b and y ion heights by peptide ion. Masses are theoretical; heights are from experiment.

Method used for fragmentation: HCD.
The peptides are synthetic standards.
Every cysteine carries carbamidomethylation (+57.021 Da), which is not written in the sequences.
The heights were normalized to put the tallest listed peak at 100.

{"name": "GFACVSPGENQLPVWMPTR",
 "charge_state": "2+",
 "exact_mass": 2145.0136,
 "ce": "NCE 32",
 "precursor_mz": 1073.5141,
 "productMz": [175.1190, 205.0972, 276.1343, 276.1666, 373.2194, 436.1649, 504.2599, 535.2333, 622.2654, 690.3392, 762.8850, 789.4076, 806.4011, 886.4604, 999.5444, 1127.6030, 1147.4836, 1241.6460, 1260.5677, 1370.6885, 1427.7100, 1524.7628, 1611.7948, 1710.8632],
 "intensity": [8, 15, 20, 2, 47, 7, 31, 5, 11, 21, 14, 5, 5, 100, 19, 8, 2, 18, 2, 5, 13, 94, 50, 9],
 "annotation": ["y1", "b2", "b3", "y2", "y3", "b4", "y4", "b5", "b6", "y5", "y13(2+)", "y6", "y14(2+)", "y7", "y8", "y9", "b11", "y10", "b12", "y11", "y12", "y13", "y14", "y15"]}

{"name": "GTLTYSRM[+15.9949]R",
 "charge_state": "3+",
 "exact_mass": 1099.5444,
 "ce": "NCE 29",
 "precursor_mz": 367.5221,
 "productMz": [159.0764, 175.1190, 283.1474, 322.1544, 364.6790, 415.2029, 471.7449],
 "intensity": [33, 35, 4, 4, 26, 100, 71],
 "annotation": ["b2", "y1", "y4(2+)", "y2", "y5(2+)", "y6(2+)", "y7(2+)"]}

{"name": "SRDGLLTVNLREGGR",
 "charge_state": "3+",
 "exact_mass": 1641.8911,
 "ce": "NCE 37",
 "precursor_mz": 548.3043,
 "productMz": [175.1190, 232.1404, 244.1404, 287.6564, 289.1619, 321.6821, 344.1985, 359.1674, 372.2060, 401.2199, 416.1888, 418.2045, 450.7541, 478.7616, 501.2780, 529.2729, 557.8200, 574.3056, 613.3542, 614.3621, 642.3569, 642.8727, 677.8755, 687.3896, 700.3862, 706.3862, 734.8970, 743.4046, 801.4326, 842.4730, 900.5010, 956.5160, 1001.5486],
 "intensity": [21, 2, 12, 4, 32, 2, 9, 17, 8, 4, 7, 30, 10, 2, 38, 45, 52, 2, 12, 28, 42, 85, 12, 2, 100, 3, 9, 47, 2, 10, 3, 13, 2],
 "annotation": ["y1", "y2", "b2", "y5(2+)", "y3", "b6(2+)", "y6(2+)", "b3", "b7(2+)", "y7(2+)", "b4", "y4", "y8(2+)", "b9(2+)", "y9(2+)", "b5", "y10(2+)", "y5", "b11(2+)", "y11(2+)", "b6", "y12(2+)", "b12(2+)", "y6", "y13(2+)", "b13(2+)", "b14(2+)", "b7", "y7", "b8", "y8", "b9", "y9"]}

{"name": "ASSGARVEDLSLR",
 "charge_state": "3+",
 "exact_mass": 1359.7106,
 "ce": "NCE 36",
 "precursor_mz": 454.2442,
 "productMz": [159.0764, 175.1190, 288.2030, 303.1299, 375.2350, 488.3191, 494.2827, 529.8013, 558.3120, 593.8068, 601.8280, 603.3461, 645.3441, 732.3887, 831.4570, 873.4061],
 "intensity": [19, 38, 7, 1, 27, 70, 4, 10, 49, 4, 100, 20, 54, 23, 24, 2],
 "annotation": ["b2", "y1", "y2", "b4", "y3", "y4", "y8(2+)", "y9(2+)", "y10(2+)", "b12(2+)", "y11(2+)", "y5", "y12(2+)", "y6", "y7", "b9"]}

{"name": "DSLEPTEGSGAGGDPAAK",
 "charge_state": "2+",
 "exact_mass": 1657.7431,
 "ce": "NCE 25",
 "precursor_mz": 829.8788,
 "productMz": [147.1128, 203.0663, 218.1499, 316.1503, 386.2398, 445.1929, 501.2667, 558.2882, 607.7860, 615.3097, 643.2933, 672.3073, 686.3468, 728.8494, 743.3682, 772.3359, 830.4003, 887.4218, 916.3894, 1016.4644, 1044.4480, 1117.5120, 1214.5648, 1273.5178, 1343.6074],
 "intensity": [2, 4, 2, 14, 23, 17, 2, 2, 100, 9, 2, 7, 3, 2, 9, 5, 8, 23, 2, 9, 2, 5, 98, 1, 7],
 "annotation": ["y1", "b2", "y2", "b3", "y4", "b4", "y5", "y6", "y14(2+)", "y7", "b6", "y15(2+)", "y8", "y16(2+)", "y9", "b7", "y10", "y11", "b9", "y12", "b11", "y13", "y14", "b14", "y15"]}

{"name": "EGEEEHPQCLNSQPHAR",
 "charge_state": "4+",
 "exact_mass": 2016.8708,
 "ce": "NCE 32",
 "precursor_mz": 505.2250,
 "productMz": [175.1190, 187.0713, 192.1111, 240.6375, 246.1561, 304.6668, 308.1666, 316.1139, 348.1828, 383.2150, 405.2043, 436.5473, 461.7463, 480.2677, 482.2336, 525.2478, 541.7617, 568.2620, 605.7909, 608.3263, 630.2833, 654.3173, 695.3583, 722.8467, 809.4012, 851.8893, 922.4854, 1082.5160, 1307.6273],
 "intensity": [7, 5, 1, 21, 6, 1, 1, 1, 5, 8, 7, 9, 4, 100, 4, 4, 4, 5, 1, 7, 2, 17, 14, 1, 11, 1, 2, 2, 1],
 "annotation": ["y1", "b2", "y3(2+)", "y4(2+)", "y2", "y5(2+)", "y8(3+)", "b3", "y6(2+)", "y3", "y7(2+)", "y11(3+)", "y8(2+)", "y4", "y12(3+)", "y13(3+)", "y9(2+)", "y14(3+)", "y10(2+)", "y5", "y16(3+)", "y11(2+)", "y6", "y12(2+)", "y7", "y14(2+)", "y8", "y9", "y11"]}

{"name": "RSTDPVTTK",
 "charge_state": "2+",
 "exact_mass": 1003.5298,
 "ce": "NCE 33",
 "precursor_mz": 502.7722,
 "productMz": [147.1128, 248.1605, 349.2082, 460.2150, 545.3293, 557.2678, 656.3362, 858.4316],
 "intensity": [38, 17, 18, 100, 41, 20, 23, 11],
 "annotation": ["y1", "y2", "y3", "b4", "y5", "b5", "b6", "b8"]}